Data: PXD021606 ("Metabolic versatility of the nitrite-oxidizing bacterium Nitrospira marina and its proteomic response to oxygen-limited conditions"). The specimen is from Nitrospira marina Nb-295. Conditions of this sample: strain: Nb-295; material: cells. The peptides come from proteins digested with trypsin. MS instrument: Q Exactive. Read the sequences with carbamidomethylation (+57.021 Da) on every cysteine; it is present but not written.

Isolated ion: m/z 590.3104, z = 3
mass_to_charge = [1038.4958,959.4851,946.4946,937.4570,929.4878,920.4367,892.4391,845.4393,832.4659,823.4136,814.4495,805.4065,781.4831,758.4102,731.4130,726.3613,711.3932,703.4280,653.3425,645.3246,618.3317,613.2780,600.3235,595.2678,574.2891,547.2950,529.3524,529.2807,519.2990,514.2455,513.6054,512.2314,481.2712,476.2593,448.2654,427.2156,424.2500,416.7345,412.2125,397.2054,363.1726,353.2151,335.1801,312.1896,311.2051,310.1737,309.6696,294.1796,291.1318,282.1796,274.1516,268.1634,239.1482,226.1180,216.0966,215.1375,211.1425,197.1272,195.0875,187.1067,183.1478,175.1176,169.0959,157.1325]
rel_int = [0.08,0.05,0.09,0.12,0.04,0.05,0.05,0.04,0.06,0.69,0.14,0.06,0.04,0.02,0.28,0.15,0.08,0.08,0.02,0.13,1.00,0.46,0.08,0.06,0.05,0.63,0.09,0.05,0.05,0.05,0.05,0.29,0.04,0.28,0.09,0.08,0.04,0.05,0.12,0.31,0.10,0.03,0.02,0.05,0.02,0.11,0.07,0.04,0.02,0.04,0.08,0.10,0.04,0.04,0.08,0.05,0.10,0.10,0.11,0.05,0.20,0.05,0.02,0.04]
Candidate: no confident match